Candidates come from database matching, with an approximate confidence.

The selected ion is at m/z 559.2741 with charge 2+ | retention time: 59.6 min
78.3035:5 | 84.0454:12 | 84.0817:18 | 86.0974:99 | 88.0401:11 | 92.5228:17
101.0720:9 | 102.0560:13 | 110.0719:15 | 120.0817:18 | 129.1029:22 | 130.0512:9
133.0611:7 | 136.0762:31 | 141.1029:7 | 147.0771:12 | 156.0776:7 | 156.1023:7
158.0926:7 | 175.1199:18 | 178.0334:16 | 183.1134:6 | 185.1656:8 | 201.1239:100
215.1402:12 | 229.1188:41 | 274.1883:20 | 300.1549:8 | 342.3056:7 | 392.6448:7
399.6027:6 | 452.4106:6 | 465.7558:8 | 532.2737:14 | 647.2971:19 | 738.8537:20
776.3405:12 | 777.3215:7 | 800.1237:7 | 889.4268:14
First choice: DILEDEEVR (confidence 99%)
Formula: C46H76N12O20 | Calculated monoisotopic mass: 1116.5299 Da | Matched intensity: 56% | Cleavages seen: 6 of 8 | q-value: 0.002 | Precursor neutral mass: 1116.534 Da | Peptide ends: one end was not made by the enzyme
Peak assignments:
78.3035:5 "?" | 84.0454:12 "Imm-E-H2O" | 84.0817:18 "?" | 86.0974:99 "Imm-L/I" | 88.0401:11 "a1" | 92.5228:17 "?"
101.0720:9 "?" | 102.0560:13 "Imm-E" | 110.0719:15 "?" | 120.0817:18 "?" | 129.1029:22 "?" | 130.0512:9 "?"
133.0611:7 "?" | 136.0762:31 "?" | 141.1029:7 "?" | 147.0771:12 "?" | 156.0776:7 "?" | 156.1023:7 "?"
158.0926:7 "y1-NH3" | 175.1199:18 "y1" | 178.0334:16 "?" | 183.1134:6 "?" | 185.1656:8 "?" | 201.1239:100 "a2"
215.1402:12 "?" | 229.1188:41 "b2" | 274.1883:20 "y2" | 300.1549:8 "?" | 342.3056:7 "?" | 392.6448:7 "?"
399.6027:6 "?" | 452.4106:6 "?" | 465.7558:8 "?" | 532.2737:14 "y4" | 647.2971:19 "y5" | 738.8537:20 "?"
776.3405:12 "y6" | 777.3215:7 "?" | 800.1237:7 "?" | 889.4268:14 "y7"

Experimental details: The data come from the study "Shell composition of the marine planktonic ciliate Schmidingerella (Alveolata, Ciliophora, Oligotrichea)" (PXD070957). Experimental condition: organism: Schmidingerella; strain: SPMC 176; material: shells; medium: artificial seawater with f/2 medium, fed Heterocapsa triquetra and Isochrysis galbana; extract: proteinase K then trypsin digest. The protein sample was treated with trypsin for digestion. MS/MS on Q Exactive, fragmentation by HCD.